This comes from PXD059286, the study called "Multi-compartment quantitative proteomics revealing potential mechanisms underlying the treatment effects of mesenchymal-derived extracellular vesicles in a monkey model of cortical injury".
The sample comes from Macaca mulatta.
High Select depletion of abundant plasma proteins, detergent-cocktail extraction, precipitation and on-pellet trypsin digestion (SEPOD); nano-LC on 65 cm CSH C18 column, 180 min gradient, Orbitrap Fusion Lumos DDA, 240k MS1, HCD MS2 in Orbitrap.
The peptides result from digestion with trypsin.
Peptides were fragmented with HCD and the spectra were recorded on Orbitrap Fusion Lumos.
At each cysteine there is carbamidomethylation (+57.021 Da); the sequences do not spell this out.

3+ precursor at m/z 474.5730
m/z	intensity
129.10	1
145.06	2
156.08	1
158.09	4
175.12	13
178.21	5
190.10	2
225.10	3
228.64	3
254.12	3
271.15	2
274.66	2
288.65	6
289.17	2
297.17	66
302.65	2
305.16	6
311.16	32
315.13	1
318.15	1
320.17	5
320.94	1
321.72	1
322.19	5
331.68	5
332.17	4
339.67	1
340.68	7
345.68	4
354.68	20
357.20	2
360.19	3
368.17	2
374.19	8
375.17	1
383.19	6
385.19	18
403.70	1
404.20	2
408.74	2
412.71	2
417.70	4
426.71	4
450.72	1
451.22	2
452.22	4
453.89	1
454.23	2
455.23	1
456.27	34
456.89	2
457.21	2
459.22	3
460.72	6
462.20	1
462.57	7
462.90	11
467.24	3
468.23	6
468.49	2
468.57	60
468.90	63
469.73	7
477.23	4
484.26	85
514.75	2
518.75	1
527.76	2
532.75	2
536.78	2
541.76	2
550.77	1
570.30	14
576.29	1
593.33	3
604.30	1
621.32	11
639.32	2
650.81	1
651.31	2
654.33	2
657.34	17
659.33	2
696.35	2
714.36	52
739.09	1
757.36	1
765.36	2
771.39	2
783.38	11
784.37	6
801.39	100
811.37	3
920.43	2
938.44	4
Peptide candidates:
* NRNVHSGSTFFR - 99%
Molecular formula: C61H92N22O18
Error: +0.8 ppm
Bonds covered: 11 of 11
Peak labels:
801.39  y7
484.26  b4
468.90  parent-18^3 iso1
468.57  parent-18^3
714.36  y6
456.27  a4
311.16  b5^2
354.68  b6^2
385.19  b3
657.34  y5
570.30  y4
175.12  y1
783.38  y7-18
621.32  b5
374.19  b7-18^2
469.73  y8^2
468.23  b9-18^2
305.16  y2-17
460.72  y8-18^2
383.19  b7^2
322.19  y2
320.17  y5-18^2
426.71  b8^2
345.68  b6-18^2
477.23  b9^2
158.09  y1-17
938.44  y8
417.70  b8-18^2
467.24  b4-17
254.12  b2-17
593.33  a5
225.10  internal HS
541.76  b10-18^2
271.15  b2
357.20  a3
696.35  y6-18
639.32  y5-18
302.65  b5-17^2
920.43  y8-18
368.17  b3-17
145.06  internal SG
654.33  y11^2
550.77  b10^2
576.29  y10^2